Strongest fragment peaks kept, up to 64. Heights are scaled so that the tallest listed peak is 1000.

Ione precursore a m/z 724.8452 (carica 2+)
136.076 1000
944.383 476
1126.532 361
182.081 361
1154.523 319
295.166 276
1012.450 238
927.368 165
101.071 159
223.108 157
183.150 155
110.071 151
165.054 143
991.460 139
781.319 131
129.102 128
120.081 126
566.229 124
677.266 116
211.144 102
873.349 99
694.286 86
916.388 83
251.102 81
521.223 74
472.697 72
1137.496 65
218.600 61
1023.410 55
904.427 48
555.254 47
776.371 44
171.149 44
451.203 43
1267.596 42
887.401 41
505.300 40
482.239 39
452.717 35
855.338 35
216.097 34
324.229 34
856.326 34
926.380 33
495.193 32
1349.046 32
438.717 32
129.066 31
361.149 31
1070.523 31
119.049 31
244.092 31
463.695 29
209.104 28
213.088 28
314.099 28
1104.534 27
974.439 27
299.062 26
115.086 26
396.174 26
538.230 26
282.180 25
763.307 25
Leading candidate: YSQDNQHAPLLY (prob. 98%)
Modifications: none | Molecular formula: C65H93N17O21 | Calculated mass: 1447.6732 Da | Precursor mass error: +1.8 ppm | Bond coverage: 7 of 11 | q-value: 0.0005 | From protein: DNA-directed RNA polymerase III subunit RPC1 (POLR3A, O14802)
Peak identities:
136.076 1000 imm. Y
944.383 476 b8
1126.532 361 a10
182.081 361 y1
1154.523 319 b10
295.166 276 y2
1012.450 238 ?
927.368 165 b8-NH3
101.071 159 imm. Q
223.108 157 a2
183.150 155 internal-PL-CO
110.071 151 imm. H
165.054 143 ?
991.460 139 ?
781.319 131 ?
129.102 128 ?
120.081 126 ?
566.229 124 ?
677.266 116 ?
211.144 102 internal-PL
873.349 99 b7
694.286 86 ?
916.388 83 a8
251.102 81 b2
521.223 74 b9²⁺
472.697 72 b8²⁺
1137.496 65 b10-NH3
218.600 61 ?
1023.410 55 ?
904.427 48 ?
555.254 47 ?
776.371 44 ?
171.149 44 ?
451.203 43 internal-NQHA
1267.596 42 b11
887.401 41 ?
505.300 40 y4
482.239 39 ?
452.717 35 ?
855.338 35 b7-H2O
216.097 34 internal-SQ
324.229 34 internal-PLL
856.326 34 b7-NH3
926.380 33 b8-H2O
495.193 32 internal-DNQH
1349.046 32 ?
438.717 32 ?
129.066 31 ?
361.149 31 b3-H2O
1070.523 31 y9
119.049 31 ?
244.092 31 internal-QD
463.695 29 b8-H2O²⁺
209.104 28 internal-HA
213.088 28 ?
314.099 28 ?
1104.534 27 ?
974.439 27 ?
299.062 26 ?
115.086 26 ?
396.174 26 ?
538.230 26 ?
282.180 25 internal-APL
763.307 25 ?

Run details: The sample was prepared from Homo sapiens. Sample details: extract: MHC class I immunoprecipitated peptides. Enzyme: none (no digestion step). Instrument used: orbitrap.